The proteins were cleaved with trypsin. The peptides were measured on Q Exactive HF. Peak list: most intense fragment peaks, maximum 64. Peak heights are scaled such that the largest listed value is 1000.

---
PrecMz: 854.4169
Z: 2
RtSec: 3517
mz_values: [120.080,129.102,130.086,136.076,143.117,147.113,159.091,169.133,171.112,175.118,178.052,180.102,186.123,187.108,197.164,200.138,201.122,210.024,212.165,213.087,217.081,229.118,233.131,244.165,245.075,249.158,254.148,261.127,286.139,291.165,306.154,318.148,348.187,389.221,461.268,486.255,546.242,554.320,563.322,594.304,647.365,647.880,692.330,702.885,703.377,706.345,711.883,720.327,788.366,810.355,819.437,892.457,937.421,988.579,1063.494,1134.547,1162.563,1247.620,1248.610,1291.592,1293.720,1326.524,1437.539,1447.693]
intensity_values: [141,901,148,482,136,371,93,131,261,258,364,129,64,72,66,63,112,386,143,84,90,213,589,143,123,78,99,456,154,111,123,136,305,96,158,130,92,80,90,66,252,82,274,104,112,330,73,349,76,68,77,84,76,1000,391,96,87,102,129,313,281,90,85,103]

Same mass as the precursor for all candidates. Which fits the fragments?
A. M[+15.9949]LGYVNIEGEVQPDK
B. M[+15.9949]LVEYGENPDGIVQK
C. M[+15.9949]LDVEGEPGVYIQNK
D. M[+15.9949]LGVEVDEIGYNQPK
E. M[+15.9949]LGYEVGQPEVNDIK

(D)
Matched b and y ions per candidate: 4 for A, 3 for B, 4 for C, 10 for D and 4 for E.

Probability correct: 99%
Ions assigned:
129.102,y1-H2O
130.086,y1-NH3
136.076,imm(Y)
147.113,y1
233.131,a2
244.165,y2
254.148,b3-CH4SO
261.127,b2
286.139,internal-GVE
318.148,b3
486.255,y4
706.345,y6
819.437,y7
1063.494,y9
1162.563,y10
1291.592,y11
1447.693,y13